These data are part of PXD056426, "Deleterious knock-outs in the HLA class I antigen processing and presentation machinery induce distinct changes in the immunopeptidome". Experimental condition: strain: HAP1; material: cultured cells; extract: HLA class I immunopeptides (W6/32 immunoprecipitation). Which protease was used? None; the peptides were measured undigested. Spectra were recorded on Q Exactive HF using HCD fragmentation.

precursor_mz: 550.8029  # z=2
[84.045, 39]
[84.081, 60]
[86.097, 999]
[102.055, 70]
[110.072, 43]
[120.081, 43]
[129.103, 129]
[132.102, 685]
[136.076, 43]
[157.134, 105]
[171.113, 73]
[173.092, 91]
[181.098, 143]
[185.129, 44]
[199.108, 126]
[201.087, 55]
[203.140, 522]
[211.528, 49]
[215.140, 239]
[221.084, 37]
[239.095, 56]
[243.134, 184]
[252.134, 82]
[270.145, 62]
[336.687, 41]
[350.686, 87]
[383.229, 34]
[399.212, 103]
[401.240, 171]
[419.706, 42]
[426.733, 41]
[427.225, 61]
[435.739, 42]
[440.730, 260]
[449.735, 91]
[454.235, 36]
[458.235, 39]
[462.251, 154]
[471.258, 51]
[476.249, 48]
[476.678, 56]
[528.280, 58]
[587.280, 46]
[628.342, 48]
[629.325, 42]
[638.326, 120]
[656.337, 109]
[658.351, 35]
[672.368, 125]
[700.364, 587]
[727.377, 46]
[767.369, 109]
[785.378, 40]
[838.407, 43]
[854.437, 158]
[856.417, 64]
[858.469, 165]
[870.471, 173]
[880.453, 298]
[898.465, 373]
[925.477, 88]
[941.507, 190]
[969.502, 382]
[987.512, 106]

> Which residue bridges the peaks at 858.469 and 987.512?
gap=129.043; residue=glutamate (E); residue mass=129.043

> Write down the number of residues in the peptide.
Peptide length = 10 residues.

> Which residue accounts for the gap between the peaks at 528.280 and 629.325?
Spacing 101.045 -> threonine (T), residue mass 101.048.

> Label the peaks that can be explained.
86.097 [Imm-L/I], 132.102 [y1], 700.364 [b6], 203.140 [y2], 969.502 [b9], 898.465 [b8], 880.453 [b8-H2O], 440.730 [b8-H2O(2+)], 215.140 [a2], 941.507 [a9], 243.134 [b2], 870.471 [a8], 401.240 [y4], 858.469 [y8], 181.098 [int. PT-H2O], 199.108 [int. PT], 672.368 [a6], 987.512 [y9], 399.212 [b7(2+)], 449.735 [b8(2+)], 173.092 [int. TA], 350.686 [b6(2+)], 252.134 [int. TAP-H2O], 171.113 [int. PT-CO], 102.055 [Imm-E], 270.145 [int. TAP], 528.280 [b4], 476.249 [b9-H2O(2+)], 185.129 [y2-H2O], 629.325 [b5], 84.045 [Imm-E-H2O], 458.235 [int. ERTA], 383.229 [y4-H2O]

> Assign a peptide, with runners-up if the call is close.
IEERTAPTAL
Estimated confidence: almost certain

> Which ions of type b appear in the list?
b2, b4, b5, b6, b7, b8 and b9.

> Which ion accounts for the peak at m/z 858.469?
m/z 858.469 is assigned as y8, that is, the last 8 residues (ERTAPTAL), charge 1+.

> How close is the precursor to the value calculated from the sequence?
The theoretical m/z is 550.8009, which gives an error of +3.5 ppm.

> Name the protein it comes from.
Multiple PDZ domain protein (MPDZ, O75970), residues 338 to 347.